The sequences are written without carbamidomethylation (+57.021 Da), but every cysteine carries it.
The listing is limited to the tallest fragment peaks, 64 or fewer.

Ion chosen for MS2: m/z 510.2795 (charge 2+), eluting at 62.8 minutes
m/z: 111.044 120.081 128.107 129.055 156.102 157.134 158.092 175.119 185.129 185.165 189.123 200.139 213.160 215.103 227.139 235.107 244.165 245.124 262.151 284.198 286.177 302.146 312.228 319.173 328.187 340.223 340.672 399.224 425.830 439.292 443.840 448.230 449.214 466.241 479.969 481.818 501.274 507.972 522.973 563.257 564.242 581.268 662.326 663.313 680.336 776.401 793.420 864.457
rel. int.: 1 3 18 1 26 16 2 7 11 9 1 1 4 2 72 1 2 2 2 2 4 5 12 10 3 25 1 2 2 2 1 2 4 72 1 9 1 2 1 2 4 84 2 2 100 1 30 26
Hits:
#1 [+42.0106]-LALVDFGSR - 0.99
Elemental formula: C46H74N12O14
Calculated monoisotopic mass: 1018.5447 Da
Explained intensity: 95%
Bonds covered: 8 of 8
From protein: Glutamyl-tRNA(Gln) amidotransferase subunit C, mitochondrial (GATC, O43716)
Location: 43-51
Precursor neutral mass: 1018.544 Da
Ion assignments:
y1: 175.119
y2: 262.151
y3: 319.173
y4: 466.241
y5: 581.268
y6: 680.336
y6²⁺: 340.672
y7: 793.420
y8: 864.457
b1: 156.102
b2: 227.139
b3: 340.223
b4: 439.292
y1-NH3: 158.092
y2-NH3: 245.124
y3-NH3: 302.146
y4-H2O: 448.230
y4-NH3: 449.214
y5-H2O: 563.257
y5-NH3: 564.242
y6-H2O: 662.326
y6-NH3: 663.313
y7-NH3: 776.401
a1: 128.107
a3: 312.228
precursor-H2O²⁺: 501.274
int(AL-CO): 157.134
int(AL): 185.129
int(LV-CO): 185.165
int(LV): 213.160
int(VD): 215.103
int(ALV): 284.198
int(LVD): 328.187
int(ALVD): 399.224
immonium F: 120.081

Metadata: Derived from Homo sapiens. Enzyme used for proteolysis: trypsin. Note that fragmentation was by HCD.